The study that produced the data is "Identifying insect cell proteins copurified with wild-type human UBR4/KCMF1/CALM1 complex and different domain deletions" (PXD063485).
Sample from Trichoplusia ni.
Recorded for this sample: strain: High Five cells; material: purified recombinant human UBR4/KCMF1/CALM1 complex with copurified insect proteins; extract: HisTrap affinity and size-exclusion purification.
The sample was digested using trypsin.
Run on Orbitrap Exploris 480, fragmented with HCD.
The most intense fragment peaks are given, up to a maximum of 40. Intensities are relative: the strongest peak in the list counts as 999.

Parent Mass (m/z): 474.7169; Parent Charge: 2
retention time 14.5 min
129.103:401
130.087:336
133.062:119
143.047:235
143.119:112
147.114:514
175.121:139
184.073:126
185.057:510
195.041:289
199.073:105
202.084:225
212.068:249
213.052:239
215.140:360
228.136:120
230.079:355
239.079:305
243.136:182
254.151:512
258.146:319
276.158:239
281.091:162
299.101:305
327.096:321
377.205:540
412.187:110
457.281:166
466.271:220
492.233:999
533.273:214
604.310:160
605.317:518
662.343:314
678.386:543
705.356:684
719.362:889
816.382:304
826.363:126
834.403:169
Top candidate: DNGGIDTEK
Chance of being right: 0.99
Lower-ranked matches: nothing close
PTMs: none; Formula: C37H61N11O18; Theoretical neutral mass: 947.4196 Da; Mass error: -0.4 ppm; Share of listed intensity explained: 54%; Cleavages seen: 7 of 8; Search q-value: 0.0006; Taxon: Trichoplusia ni; Measured neutral mass: 947.419 Da
Peak identities: 492.233 [y4] | 719.362 [y7] | 377.205 [y3] | 605.317 [y5] | 147.114 [y1] | 129.103 [y1-H2O] | 230.079 [b2] | 130.087 [y1-NH3] | 327.096 [b4-NH3] | 258.146 [y2-H2O] | 662.343 [y6] | 816.382 [y8-NH3] | 212.068 [b2-H2O] | 276.158 [y2] | 213.052 [b2-NH3] | 202.084 [a2] | 228.136 [internal-GGI]